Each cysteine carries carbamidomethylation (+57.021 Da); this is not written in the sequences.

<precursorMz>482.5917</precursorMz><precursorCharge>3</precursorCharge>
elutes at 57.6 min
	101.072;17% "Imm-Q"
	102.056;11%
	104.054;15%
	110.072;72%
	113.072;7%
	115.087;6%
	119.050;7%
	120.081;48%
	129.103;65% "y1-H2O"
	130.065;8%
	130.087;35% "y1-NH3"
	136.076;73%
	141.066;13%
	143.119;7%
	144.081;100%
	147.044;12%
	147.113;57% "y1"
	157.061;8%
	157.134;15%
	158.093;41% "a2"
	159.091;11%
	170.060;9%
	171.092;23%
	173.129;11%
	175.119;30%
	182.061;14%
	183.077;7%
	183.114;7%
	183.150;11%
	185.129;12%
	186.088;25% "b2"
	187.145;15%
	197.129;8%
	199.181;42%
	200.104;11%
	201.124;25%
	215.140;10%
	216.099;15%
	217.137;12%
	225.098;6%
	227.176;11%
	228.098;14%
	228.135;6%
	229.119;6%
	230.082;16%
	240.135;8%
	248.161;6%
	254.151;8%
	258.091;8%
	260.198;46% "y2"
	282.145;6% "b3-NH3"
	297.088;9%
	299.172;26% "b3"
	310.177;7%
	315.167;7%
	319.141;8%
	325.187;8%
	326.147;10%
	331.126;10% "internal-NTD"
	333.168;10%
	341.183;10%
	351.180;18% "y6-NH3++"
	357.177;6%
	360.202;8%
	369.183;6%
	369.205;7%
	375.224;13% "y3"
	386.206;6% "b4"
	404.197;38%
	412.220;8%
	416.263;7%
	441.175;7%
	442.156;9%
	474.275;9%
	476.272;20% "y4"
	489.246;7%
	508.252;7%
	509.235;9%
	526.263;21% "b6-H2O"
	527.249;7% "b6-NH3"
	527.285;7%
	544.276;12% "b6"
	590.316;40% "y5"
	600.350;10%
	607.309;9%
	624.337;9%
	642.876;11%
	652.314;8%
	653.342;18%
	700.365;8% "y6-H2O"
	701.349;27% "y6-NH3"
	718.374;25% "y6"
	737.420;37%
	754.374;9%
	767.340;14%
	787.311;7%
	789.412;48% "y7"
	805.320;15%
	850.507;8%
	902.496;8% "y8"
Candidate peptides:
- NALSSALAQNTDLK | 0.99
Mods: none
Elemental formula: C60H104N18O23
Species: Homo sapiens
Measured neutral mass: 1444.753 Da

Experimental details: Species: Homo sapiens. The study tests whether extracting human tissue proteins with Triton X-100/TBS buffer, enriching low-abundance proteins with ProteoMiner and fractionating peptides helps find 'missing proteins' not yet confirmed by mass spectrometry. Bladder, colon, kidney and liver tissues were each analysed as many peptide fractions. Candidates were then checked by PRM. Protease: trypsin. How were the ions fragmented? By HCD.